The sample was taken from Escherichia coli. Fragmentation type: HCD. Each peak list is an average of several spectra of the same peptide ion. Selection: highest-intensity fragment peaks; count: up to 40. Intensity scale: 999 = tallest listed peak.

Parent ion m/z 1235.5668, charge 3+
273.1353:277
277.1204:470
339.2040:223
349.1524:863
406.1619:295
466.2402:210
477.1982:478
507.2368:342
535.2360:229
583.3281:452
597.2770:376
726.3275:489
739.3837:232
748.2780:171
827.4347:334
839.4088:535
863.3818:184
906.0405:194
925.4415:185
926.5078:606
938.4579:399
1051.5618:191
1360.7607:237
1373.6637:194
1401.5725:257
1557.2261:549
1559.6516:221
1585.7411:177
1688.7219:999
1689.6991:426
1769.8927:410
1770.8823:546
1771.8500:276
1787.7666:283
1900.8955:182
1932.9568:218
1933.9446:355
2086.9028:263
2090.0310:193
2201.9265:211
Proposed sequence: YANWPTFPQLWVDGELVGGC[Glutathione]DIVIEMYQR, probability 90%
Modified residues: glutathionylation on C20; Chemical formula: C167H242N40O50S3; Matched intensity: 50%; Order not shown by the fragments: Y1-N3, P5-V12, G14-E15, G18-D21, Y27-R29
Peak identities:
466.2402  y3
597.2770  y4
726.3275  y5
839.4088  y6
938.4579  y7
1051.5618  y8
1688.7219  y12
1787.7666  y13
1900.8955  y14
2086.9028  y16
2201.9265  y17
1585.7411  y25++
349.1524  b3
535.2360  b4
863.3818  b7-NH3
507.2368  a4
339.2040  internal-PQL
739.3837  internal-PQLWVD
1689.6991  y12 isotope